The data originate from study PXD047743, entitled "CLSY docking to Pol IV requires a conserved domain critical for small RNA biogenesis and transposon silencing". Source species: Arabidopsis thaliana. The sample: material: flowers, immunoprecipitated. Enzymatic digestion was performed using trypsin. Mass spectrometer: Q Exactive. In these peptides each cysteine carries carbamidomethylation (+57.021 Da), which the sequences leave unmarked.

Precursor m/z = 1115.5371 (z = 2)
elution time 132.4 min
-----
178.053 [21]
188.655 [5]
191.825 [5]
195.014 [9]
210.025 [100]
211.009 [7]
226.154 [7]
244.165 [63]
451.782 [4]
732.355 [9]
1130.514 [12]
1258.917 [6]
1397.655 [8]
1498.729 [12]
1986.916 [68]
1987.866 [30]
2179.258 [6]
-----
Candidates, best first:
1) [Acetyl]-MEEISDRLNPGITPEFDPK (60%)
Precursor neutral mass: 2229.060 Da
Assignments: b17 at 1986.916 | y2 at 244.165 | b9 at 1130.514 | b13 at 1498.729 | y6 at 732.355 | b12 at 1397.655 | y2-H2O at 226.154